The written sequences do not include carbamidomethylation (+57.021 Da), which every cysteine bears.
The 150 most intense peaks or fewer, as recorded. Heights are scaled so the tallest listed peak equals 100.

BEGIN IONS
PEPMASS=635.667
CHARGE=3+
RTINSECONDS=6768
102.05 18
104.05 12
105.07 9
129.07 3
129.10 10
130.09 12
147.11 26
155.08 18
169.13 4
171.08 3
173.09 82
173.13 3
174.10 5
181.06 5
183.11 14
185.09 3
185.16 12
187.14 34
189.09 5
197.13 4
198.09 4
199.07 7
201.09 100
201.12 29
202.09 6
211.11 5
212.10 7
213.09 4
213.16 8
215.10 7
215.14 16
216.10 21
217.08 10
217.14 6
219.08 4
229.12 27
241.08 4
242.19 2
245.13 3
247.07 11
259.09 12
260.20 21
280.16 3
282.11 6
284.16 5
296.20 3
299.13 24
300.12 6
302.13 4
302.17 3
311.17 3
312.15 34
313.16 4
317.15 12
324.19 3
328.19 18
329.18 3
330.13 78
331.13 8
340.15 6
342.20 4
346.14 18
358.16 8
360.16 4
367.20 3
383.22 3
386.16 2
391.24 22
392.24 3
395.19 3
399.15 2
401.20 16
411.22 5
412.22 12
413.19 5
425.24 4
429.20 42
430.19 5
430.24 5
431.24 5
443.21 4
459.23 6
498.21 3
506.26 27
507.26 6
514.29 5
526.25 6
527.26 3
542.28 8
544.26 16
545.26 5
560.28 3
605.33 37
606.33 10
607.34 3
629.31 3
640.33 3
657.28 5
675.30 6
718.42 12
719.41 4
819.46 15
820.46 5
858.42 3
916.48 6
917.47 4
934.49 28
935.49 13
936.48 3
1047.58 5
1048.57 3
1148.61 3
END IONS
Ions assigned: 102.05 Imm-E, 104.05 Imm-M, 129.10 y1-H2O, 130.09 y1-NH3, 147.11 y1, 173.09 a2, 173.13 internal IS-CO, 174.10 a2 M+1, 183.11 internal IS-H2O, 185.16 internal VI-CO, 187.14 internal TI-CO, 189.09 internal DT-CO, 197.13 internal TI-H2O, 198.09 internal SQ-H2O, 199.07 internal DT-H2O, 201.09 b2, 201.12 internal IS, 202.09 b2 M+1, 211.11 internal EV-H2O, 213.16 internal VI, 215.10 internal VD, 215.14 internal TI, 216.10 internal SQ, 217.08 internal DT, 217.14 internal MI-CO, 219.08 internal DM-CO, 229.12 internal EV, 241.08 internal EE-H2O, 242.19 y2-H2O, 245.13 internal MI, 247.07 internal DM, 259.09 internal EE, 260.20 y2, 299.13 internal SQT-H2O, 302.13 a3, 311.17 internal ISQ-H2O, 317.15 internal SQT, 324.19 internal EVI-H2O, 328.19 internal IVD, 329.18 internal ISQ, 330.13 b3, 331.13 b3 M+1, 340.15 internal EEV-H2O, 342.20 internal EVI, 346.14 internal VDM, 358.16 internal EEV, 360.16 internal DMI, 391.24 y3, 392.24 y3 M+1, 401.20 a4, 429.20 b4, 459.23 internal IVDM, 506.26 y4, 507.26 y4 M+1, 514.29 a5, 542.28 b5, 605.33 y5, 606.33 y5 M+1, 607.34 y5 M+2, 629.31 b6, 718.42 y6, 819.46 y7, 820.46 y7 M+1, 858.42 b8, 916.48 y8-H2O, 934.49 y8, 935.49 y8 M+1, 1047.58 y9, 1048.57 y9 M+1, 1148.61 y10
What it could be:
1. AEEVISQTIDTIVDMIK (prob. 99%)
PTMs: none; Elemental formula: C82H141N19O30S; Share of listed intensity explained: 81%; Backbone bonds with an ion: 15 of 16; Protein: Collagen alpha-1(VI) chain (Col6a1, Q04857); Neutral mass: 1903.979 Da; Peptide ends: one end was not made by the enzyme; Order not fixed by the main ion series: A1-E2

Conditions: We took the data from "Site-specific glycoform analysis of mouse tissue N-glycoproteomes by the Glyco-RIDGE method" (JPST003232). The sample was taken from Mus musculus. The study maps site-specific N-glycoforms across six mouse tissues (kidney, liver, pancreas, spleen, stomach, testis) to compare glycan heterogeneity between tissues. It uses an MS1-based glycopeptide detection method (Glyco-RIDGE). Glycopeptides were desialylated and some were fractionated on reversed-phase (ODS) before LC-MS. Recorded for this sample: material: stomach. Proteolysis: trypsin. Analysis was carried out on LTQ Orbitrap Velos.